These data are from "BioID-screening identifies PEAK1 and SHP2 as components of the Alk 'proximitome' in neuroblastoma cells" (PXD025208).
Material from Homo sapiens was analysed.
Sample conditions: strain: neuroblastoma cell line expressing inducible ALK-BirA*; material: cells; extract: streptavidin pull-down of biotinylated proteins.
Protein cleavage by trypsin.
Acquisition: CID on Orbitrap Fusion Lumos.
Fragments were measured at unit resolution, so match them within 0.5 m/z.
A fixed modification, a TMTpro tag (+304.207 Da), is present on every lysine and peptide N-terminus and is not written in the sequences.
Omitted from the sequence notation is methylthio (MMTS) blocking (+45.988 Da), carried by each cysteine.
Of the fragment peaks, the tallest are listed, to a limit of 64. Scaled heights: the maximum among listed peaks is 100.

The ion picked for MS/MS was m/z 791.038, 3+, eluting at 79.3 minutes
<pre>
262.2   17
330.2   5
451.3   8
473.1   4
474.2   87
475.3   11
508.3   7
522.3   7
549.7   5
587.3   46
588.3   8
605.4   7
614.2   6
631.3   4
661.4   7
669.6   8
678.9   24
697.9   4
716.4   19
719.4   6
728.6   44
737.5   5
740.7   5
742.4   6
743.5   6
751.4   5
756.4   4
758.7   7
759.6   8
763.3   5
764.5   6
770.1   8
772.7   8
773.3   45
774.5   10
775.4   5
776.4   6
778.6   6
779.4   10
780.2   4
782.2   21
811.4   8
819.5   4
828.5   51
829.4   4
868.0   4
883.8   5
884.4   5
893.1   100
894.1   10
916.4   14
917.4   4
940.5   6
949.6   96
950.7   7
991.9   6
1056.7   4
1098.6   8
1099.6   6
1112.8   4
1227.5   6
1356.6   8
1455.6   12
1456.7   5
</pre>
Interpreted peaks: y2 = 262.2 | y4 = 474.2 | y5 = 587.3 | y6 = 716.4 | y8 = 916.4 | y9 2+ = 508.3 | b4 = 811.4 | b5 = 940.5 | b7 = 1098.6 | b8 = 1227.5 | b9 = 1356.6 | b10 = 1455.6 | b10 2+ = 728.6 | b12 2+ = 828.5 | b13 2+ = 893.1 | b14 2+ = 949.6 | b10-H2O 2+ = 719.4 | b12-H2O 2+ = 819.5 | b9 2+ or y12-H2O 2+ = 678.9 | y4 isotope = 475.3 | y5 isotope = 588.3 | y8 isotope = 917.4 | b7 isotope = 1099.6 | b10 isotope = 1456.7
Plausible peptides: {"DM[+15.9949]LMEGTEEVEAELPDSR": "low", "DMLM[+15.9949]EGTEEVEAELPDSR": "low"}
The doubt is over which residue is modified.